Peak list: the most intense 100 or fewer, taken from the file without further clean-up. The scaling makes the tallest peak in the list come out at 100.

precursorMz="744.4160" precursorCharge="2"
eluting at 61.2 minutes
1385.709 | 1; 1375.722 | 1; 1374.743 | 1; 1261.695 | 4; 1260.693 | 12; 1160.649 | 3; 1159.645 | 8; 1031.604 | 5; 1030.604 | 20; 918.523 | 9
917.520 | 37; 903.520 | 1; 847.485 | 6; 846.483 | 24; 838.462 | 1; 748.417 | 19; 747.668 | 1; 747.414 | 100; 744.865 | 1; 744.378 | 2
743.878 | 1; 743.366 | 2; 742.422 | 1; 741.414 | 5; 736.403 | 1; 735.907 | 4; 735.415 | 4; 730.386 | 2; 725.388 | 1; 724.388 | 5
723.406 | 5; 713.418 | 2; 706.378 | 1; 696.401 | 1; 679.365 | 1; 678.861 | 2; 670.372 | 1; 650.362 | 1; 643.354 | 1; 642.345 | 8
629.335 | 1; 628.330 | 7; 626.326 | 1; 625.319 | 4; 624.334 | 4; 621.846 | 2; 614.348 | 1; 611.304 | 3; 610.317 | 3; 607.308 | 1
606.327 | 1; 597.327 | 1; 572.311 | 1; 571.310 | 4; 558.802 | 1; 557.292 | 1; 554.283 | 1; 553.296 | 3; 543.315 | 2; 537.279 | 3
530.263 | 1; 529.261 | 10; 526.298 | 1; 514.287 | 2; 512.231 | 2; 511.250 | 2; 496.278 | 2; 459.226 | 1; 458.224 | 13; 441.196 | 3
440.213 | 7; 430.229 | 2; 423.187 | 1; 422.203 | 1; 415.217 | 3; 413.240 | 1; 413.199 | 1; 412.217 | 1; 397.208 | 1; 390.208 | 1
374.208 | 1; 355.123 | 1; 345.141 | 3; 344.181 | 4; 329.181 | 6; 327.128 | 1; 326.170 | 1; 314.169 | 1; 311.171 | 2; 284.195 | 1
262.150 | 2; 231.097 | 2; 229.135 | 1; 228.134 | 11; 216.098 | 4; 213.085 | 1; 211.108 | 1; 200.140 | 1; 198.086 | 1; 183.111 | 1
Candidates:
1. INTELAVPIFQSR | near certain
Elemental formula: C67H110N18O20
Precursor error: +2.1 ppm
Intensity explained: 87%
Backbone bonds with an ion: 11 of 12
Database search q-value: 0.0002
Source protein: Pre-mRNA-splicing factor cwf24 (cwf24, Q9P6R8)
Position in protein: 16-28
Measured neutral mass: 1486.817 Da
Stretches of unproven order: S12-R13
Labelled peaks: 262.150 y2, 390.208 y3, 537.279 y4, 650.362 y5, 747.414 y6, 374.208 y6^2, 846.483 y7, 917.520 y8, 1030.604 y9, 1159.645 y10, 1260.693 y11, 1374.743 y12, 228.134 b2, 329.181 b3, 458.224 b4, 571.310 b5, 642.345 b6, 741.414 b7, 838.462 b8, 730.386 y6-NH3, 621.846 y11-H2O^2, 678.861 y12-H2O^2, 211.108 b2-NH3, 311.171 b3-H2O, 440.213 b4-H2O, 441.196 b4-NH3, 553.296 b5-H2O, 554.283 b5-NH3, 624.334 b6-H2O, 625.319 b6-NH3, 723.406 b7-H2O, 724.388 b7-NH3, 200.140 a2, 430.229 a4, 543.315 a5, 614.348 a6, 713.418 a7, 735.415 prec-H2O^2, 735.907 prec-NH3^2, 198.086 internal NT-H2O, 213.085 internal TE-H2O, 216.098 internal NT, 231.097 internal TE, 284.195 internal LAV, 314.169 internal ELA, 326.170 internal TEL-H2O, 327.128 internal NTE-H2O, 344.181 internal TEL, 345.141 internal NTE, 413.240 internal ELAV, 415.217 internal TELA, 229.135 b2+i, 459.226 b4+i, 572.311 b5+i, 626.326 b6-NH3+i, 643.354 b6+i, 679.365 y12-H2O^2+i, 725.388 b7-NH3+i, 736.403 prec-NH3^2+i, 742.422 b7+i, 748.417 y6+i, 847.485 y7+i, 918.523 y8+i, 1031.604 y9+i, 1160.649 y10+i, 1261.695 y11+i

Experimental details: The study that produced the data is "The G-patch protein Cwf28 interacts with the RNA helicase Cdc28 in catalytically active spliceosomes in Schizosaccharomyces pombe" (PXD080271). Taxon: Schizosaccharomyces pombe. Experimental condition: strain: h- cwf28-TAP::KanMX4; genotype: Cwf28 C-terminally TAP-tagged; material: tandem affinity purification eluate from cells; treatment: bait: Cwf28-TAP; medium: YE + 5S, 32 °C; extract: tandem affinity purification, tryptic digest. Peptides were produced with trypsin as the protease. Fragmentation: HCD; instrument: LTQ Orbitrap Elite.